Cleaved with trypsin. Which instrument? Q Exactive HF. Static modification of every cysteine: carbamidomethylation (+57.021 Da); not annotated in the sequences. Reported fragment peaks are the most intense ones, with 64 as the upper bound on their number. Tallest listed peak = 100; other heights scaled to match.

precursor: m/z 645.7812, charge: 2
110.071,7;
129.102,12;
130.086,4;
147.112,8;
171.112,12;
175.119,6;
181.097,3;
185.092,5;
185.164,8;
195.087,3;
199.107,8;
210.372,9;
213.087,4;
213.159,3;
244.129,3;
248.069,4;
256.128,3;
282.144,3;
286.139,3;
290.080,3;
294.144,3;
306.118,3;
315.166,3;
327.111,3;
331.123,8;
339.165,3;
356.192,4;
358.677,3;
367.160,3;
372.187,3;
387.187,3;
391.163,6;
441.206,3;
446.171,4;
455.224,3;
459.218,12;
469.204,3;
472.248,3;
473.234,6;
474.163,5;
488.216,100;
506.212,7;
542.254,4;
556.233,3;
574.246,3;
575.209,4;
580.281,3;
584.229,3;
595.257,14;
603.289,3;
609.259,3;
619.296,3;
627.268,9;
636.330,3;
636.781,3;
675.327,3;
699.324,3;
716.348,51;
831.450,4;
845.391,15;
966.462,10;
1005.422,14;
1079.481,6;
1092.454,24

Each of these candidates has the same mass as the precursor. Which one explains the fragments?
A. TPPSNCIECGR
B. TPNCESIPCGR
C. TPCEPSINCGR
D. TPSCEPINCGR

Final answer: D, TPSCEPINCGR.

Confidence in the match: 0.99
Matched peaks: y1 at 175.119, y4 at 506.212, y5 at 619.296, y6 at 716.348, y6++ at 358.677, y7 at 845.391, y8 at 1005.422, y9 at 1092.454, y10++ at 595.257, b2 at 199.107, b3 at 286.139, b4 at 446.171, b5 at 575.209, y6-NH3 at 699.324, b2-H2O at 181.097, a2 at 171.112, precursor-H2O++ at 636.781, internal PSCE at 474.163